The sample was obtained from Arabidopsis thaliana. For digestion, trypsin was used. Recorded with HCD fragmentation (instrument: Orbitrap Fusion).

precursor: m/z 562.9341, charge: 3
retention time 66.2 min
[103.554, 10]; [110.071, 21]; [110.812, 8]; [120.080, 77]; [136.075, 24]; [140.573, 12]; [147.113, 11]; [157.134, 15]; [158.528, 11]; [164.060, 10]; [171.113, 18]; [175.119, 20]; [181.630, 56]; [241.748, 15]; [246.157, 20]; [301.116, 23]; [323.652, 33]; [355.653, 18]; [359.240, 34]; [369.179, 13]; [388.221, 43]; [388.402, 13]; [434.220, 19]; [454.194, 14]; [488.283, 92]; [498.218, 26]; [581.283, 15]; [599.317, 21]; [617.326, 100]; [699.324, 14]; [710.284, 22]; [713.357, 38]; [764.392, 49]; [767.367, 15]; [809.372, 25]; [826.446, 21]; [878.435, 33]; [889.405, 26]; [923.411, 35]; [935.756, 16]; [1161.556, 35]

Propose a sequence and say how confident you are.
#1 M[Oxidation]NVHPDVNFEELAR: 0.99

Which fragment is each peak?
{"imm(H)": 110.07, "imm(F)": 120.08, "y1": 175.12, "y2": 246.16, "b6++": 355.65, "y3": 359.24, "y4": 488.28, "b4": 498.22, "y5-H2O": 599.32, "y5": 617.33, "b6": 710.28, "y12++": 713.36, "y6": 764.39, "b7": 809.37, "y7": 878.44, "b8": 923.41}